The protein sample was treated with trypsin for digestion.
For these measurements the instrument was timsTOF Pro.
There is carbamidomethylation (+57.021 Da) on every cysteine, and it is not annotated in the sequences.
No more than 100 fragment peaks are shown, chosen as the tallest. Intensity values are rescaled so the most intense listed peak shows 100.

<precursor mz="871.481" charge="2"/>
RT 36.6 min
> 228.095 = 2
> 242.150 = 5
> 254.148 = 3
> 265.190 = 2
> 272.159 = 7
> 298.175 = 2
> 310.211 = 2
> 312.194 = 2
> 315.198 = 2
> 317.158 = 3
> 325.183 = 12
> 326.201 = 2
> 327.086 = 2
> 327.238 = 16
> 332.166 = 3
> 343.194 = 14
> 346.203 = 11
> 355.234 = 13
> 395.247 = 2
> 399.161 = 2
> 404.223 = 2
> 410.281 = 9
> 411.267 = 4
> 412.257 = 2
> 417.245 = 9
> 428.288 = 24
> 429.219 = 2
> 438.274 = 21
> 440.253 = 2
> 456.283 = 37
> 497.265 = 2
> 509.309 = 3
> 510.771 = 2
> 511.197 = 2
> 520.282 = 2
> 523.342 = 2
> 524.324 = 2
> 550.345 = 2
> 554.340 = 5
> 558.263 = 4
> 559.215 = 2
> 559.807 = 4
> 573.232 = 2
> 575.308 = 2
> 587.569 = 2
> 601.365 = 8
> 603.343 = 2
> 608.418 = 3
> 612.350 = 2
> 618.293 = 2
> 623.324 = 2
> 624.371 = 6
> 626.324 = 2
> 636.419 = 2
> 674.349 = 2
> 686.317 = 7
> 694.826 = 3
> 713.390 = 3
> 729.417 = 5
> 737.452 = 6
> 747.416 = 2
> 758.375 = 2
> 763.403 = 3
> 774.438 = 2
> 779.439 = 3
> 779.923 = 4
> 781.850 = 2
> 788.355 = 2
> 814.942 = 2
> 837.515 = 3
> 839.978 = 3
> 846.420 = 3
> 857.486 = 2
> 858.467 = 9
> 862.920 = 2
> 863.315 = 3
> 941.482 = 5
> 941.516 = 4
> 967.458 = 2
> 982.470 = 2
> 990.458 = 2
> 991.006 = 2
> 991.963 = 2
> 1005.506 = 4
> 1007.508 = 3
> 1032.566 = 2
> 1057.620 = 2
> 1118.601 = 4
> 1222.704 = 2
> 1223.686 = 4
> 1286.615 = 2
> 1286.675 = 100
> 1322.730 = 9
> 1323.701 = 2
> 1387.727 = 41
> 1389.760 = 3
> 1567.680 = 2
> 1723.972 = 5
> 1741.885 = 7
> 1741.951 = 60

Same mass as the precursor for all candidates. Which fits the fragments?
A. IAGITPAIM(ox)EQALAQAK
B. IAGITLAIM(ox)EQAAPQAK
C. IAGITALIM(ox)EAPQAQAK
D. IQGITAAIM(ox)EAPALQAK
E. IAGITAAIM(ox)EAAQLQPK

Candidate A, IAGITPAIM(ox)EQALAQAK. b and y ions with a match: 16 for A, 8 for B, 9 for C, 4 for D and 7 for E.

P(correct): 0.99
Interpreted peaks:
346.203 → y3
417.245 → y4
601.365 → y6
729.417 → y7
858.467 → y8
1005.506 → y9
1118.601 → y10
559.807 → y10^2+
1286.675 → y12
1387.727 → y13
814.942 → y16^2+
242.150 → b3
355.234 → b4
456.283 → b5
624.371 → b7
737.452 → b8
438.274 → b5-18
327.238 → a4
428.288 → a5
1741.951 → precursor
254.148 → internal GIT-18
272.159 → internal GIT
312.194 → internal ITP
332.166 → internal AIM(ox)
429.219 → internal PAIM(ox)
558.263 → internal PAIM(ox)E
686.317 → internal PAIM(ox)EQ